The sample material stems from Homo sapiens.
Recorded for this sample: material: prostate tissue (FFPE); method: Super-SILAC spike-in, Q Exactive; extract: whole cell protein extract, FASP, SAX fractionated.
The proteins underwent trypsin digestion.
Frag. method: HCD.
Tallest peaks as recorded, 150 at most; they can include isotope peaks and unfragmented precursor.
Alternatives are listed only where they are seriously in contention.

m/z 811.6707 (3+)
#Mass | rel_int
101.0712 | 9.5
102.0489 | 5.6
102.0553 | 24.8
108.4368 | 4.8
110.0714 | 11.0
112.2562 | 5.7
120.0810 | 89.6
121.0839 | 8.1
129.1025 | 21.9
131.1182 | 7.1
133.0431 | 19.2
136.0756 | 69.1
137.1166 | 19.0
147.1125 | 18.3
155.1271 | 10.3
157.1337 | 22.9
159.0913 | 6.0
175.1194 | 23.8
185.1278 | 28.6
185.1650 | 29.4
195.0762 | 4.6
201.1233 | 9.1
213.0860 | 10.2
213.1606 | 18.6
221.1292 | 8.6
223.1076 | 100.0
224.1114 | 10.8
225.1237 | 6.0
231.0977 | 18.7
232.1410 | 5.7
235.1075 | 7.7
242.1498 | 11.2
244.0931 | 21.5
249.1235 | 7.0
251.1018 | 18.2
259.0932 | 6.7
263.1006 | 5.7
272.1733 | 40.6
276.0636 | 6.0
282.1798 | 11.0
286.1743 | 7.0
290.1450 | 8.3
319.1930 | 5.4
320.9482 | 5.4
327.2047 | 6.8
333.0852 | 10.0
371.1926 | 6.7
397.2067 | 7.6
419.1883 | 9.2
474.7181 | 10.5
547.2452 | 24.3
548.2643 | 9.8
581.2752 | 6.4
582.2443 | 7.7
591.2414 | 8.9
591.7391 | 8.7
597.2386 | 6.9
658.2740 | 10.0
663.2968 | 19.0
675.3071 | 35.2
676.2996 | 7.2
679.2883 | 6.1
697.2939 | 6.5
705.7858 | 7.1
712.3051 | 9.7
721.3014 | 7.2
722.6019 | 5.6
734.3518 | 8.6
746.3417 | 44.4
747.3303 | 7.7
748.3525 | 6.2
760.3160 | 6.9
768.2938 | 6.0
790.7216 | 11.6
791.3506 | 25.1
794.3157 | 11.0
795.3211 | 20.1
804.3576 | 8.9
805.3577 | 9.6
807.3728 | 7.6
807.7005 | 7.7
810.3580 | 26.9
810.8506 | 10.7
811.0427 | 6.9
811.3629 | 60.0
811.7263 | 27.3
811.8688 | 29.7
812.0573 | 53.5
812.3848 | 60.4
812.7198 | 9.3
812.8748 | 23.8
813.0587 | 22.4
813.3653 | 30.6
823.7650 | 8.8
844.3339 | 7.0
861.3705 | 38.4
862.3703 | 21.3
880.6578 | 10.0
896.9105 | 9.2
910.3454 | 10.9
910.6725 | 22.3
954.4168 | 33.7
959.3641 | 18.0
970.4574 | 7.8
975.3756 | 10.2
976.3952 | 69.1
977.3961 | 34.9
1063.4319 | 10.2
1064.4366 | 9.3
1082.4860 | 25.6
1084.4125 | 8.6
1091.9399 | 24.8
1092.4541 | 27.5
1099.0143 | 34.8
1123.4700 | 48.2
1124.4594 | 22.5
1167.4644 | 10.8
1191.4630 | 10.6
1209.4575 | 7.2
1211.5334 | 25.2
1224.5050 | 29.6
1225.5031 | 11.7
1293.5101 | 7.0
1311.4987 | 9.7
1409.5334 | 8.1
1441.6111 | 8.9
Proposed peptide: SYN(+0.98)QEHSQSFTFDDAQQEDR (prob. 0.40); or SYNQEHSQ(+0.98)SFTFDDAQQEDR (prob. 0.30); or SYNQ(+0.98)EHSQSFTFDDAQQEDR (prob. 0.30)
Taxon: Homo sapiens
Measured neutral mass: 2431.990 Da
Labelled peaks (top candidate): 101.0712 -> immonium Q; 102.0553 -> immonium E; 110.0714 -> immonium H; 120.0810 -> immonium F; 121.0839 -> immonium F+i; 136.0756 -> immonium Y; 175.1194 -> y1; 221.1292 -> internal-FT-CO; 223.1076 -> a2; 224.1114 -> a2+i; 235.1075 -> internal-SF; 244.0931 -> internal-N(+0.98)Q; 249.1235 -> internal-FT; 251.1018 -> b2; 263.1006 -> internal-FD; 290.1450 -> y2; 419.1883 -> y3; 547.2452 -> y4; 658.2740 -> y5-NH3; 675.3071 -> y5; 721.3014 -> y12-NH3^2; 746.3417 -> y6; 844.3339 -> b14^2; 861.3705 -> y7; 862.3703 -> y7+i; 959.3641 -> y8-NH3; 975.3756 -> b8; 976.3952 -> y8; 977.3961 -> y8+i; 1063.4319 -> b18-H2O^2; 1091.9399 -> y18^2; 1123.4700 -> y9; 1191.4630 -> b10-H2O; 1209.4575 -> b10; 1224.5050 -> y10; 1225.5031 -> y10+i; 1293.5101 -> b11-NH3; 1441.6111 -> y12-NH3